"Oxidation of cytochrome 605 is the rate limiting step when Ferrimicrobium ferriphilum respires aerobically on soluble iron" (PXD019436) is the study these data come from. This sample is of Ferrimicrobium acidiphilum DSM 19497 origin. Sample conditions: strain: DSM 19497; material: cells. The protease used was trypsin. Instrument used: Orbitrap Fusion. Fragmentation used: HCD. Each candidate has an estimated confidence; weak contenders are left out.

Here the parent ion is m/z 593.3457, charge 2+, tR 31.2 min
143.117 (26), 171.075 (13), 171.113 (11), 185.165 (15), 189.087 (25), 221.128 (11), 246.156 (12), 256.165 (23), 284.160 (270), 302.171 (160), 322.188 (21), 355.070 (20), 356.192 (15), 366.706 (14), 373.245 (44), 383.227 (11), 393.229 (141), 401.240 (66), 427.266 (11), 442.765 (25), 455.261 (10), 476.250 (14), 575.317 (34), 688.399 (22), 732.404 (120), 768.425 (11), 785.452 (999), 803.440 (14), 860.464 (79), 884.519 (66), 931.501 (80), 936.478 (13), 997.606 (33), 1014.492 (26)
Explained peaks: 246.156 -> y(2); 476.250 -> y(4); 575.317 -> y(5); 688.399 -> y(6); 785.452 -> y(7); 393.229 -> y(7)++; 884.519 -> y(8); 442.765 -> y(8)++; 997.606 -> y(9); 189.087 -> b(2); 302.171 -> b(3); 401.240 -> b(4); 768.425 -> y(7)-NH3; 171.075 -> b(2)-H2O; 284.160 -> b(3)-H2O; 383.227 -> b(4)-H2O; 373.245 -> a(4)
Sequence: STLVPLVTEAR
Confidence: almost certain
Modified residues: none
Chemical formula: C52H92N14O17
Monoisotopic mass: 1184.6765 Da
Explained intensity: 79%
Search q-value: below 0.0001
Organism: Ferrimicrobium acidiphilum
Apparently also in the isolation window: VGVAGAPVVDFR/2 at m/z 593.83, with 256.165 -> b(3); 322.188 -> y(2); 455.261 -> b(6); 732.404 -> y(6); 803.440 -> y(7); 860.464 -> y(8); 931.501 -> y(9)